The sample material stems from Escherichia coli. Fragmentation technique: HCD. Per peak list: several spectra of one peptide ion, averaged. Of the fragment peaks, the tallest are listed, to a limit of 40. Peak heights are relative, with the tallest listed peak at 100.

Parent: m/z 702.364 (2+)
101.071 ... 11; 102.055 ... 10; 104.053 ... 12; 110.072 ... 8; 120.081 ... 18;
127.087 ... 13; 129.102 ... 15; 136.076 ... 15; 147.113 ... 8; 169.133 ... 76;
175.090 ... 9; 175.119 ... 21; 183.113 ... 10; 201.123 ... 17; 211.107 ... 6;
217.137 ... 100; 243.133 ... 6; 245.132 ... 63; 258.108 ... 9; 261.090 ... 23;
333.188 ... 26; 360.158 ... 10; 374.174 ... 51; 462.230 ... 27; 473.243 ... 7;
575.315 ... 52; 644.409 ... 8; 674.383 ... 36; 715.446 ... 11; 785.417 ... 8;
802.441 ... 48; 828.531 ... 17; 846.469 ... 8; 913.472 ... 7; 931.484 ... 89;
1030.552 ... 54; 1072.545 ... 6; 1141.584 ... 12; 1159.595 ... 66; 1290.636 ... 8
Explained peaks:
175.119: y1 +R
333.188: y3 +SA
462.230: y4 +E
575.315: y5 +L
674.383: y6 +V
802.441: y7 +Q
931.484: y8 +E
1030.552: y9 +V
1159.595: y10 +E
1290.636: y11 +M
245.132: b2 +LM
374.174: b3 +E
473.243: b4 +V
785.417: y7-NH3
913.472: y8-H2O
217.137: a2
243.133: int(LE)
258.108: int(EQ)
261.090: int(ME)
360.158: int(MEV)
101.071: immonium Q
102.055: immonium E
104.053: immonium M
Putative peptide: LMEVEQVLESAR
Estimated confidence: 0.99
Molecular formula: C59H102N16O21S
Calculated mass: 1402.7126 Da
Matched intensity: 74%
From protein: Biotin synthase (bioB, P12996)
Position in protein: 75-86
Taxon: Escherichia coli